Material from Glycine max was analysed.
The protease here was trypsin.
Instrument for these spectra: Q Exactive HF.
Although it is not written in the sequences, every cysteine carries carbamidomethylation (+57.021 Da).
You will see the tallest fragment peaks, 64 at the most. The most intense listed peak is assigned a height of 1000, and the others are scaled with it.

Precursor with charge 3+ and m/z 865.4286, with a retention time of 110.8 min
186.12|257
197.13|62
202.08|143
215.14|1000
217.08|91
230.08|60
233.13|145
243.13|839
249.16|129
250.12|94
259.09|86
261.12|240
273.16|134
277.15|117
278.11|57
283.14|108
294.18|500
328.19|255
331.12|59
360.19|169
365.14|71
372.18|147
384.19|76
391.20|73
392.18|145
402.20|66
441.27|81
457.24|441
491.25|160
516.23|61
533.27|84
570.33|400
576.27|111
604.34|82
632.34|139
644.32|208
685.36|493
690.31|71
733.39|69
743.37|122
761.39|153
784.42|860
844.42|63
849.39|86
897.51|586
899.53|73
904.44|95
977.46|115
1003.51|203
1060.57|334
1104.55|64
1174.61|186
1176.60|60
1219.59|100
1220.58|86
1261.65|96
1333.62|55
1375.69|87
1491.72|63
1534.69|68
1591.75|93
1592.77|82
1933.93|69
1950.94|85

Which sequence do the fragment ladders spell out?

Taking the precursor at m/z 865.4286 with its charge of 3+, we get a neutral mass of 2593.264 Da.

y series (read from the C-terminus; start 19.018, water plus a proton):
y2 294.18: +275.16 = a mass that would fit F + K
y3 457.24: +163.06 = Y
y4 570.33: +113.09 = L/I
y5 685.36: +115.03 = D
y6 784.42: +99.06 = V
y7 897.51: +113.09 = L/I
y8 1060.57: +163.06 = Y
y9 1174.61: +114.04 = N
y10 1261.65: +87.04 = S
y11 1375.69: +114.04 = N
y13 1591.75: +216.06 = a mass that would fit D + T, or E + S
y? 1950.94: +359.19 = an unresolved gap
Delta mass, final y ion to intact peptide (MH+): 643.33 = an unresolved gap

b fragments, read from the N-terminus, starting with one proton (1.007):
b2 243.13: +242.12 = a mass that would fit E + L/I, or K + N
b3 372.18: +129.05 = E
b5 516.23: +144.05 = a mass that would fit G + S
b6 644.32: +128.09 = K
b8 904.44: +260.12 = a mass that would fit L/I + M(+15.99), or P + Y
b9 1003.51: +99.07 = V
b10 1104.55: +101.04 = T
b11 1219.59: +115.04 = D
b12 1333.62: +114.03 = N
b14 1534.69: +201.07 = a mass that would fit N + S

From these steps alone: <gap 242.12>E<gap 144.05>K<gap 260.12>VTDNSNYLVDLY<gap 275.16>. L is written for L/I.

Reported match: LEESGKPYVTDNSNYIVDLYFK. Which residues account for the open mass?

242.12: LE, 242.127 by calculation
144.05: SG, 144.053 by calculation
260.12: PY, 260.116 by calculation
275.16: FK, 275.163 by calculation
Its calculated mass is 2593.259 Da, and the precursor gives 2593.264.

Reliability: 99%
Peak assignments:
  186.12 int. GK
  202.08 int. NS
  215.14 a2
  217.08 int. ES
  230.08 int. DN
  233.13 int. PY-CO
  243.13 b2
  250.12 int. NY-CO
  259.09 int. EE
  261.12 int. PY
  273.16 int. SGK
  277.15 y2-NH3
  278.11 int. NY
  294.18 y2
  328.19 int. IVD
  331.12 int. TDN
  360.19 int. PYV
  365.14 int. SNY
  372.18 b3
  391.20 int. NYI
  392.18 int. DLY
  402.20 int. ESGK
  441.27 int. IVDL
  457.24 y3
  491.25 int. YIVD
  516.23 b5
  570.33 y4
  576.27 int. PYVTD
  644.32 b6
  685.36 y5
  690.31 int. PYVTDN
  784.42 y6
  849.39 b15(2+)
  897.51 y7
  904.44 b8
  1003.51 b9
  1060.57 y8
  1104.55 b10
  1174.61 y9
  1219.59 b11
  1261.65 y10
  1333.62 b12
  1375.69 y11
  1534.69 b14
  1591.75 y13
  1933.93 y16-NH3
  1950.94 y16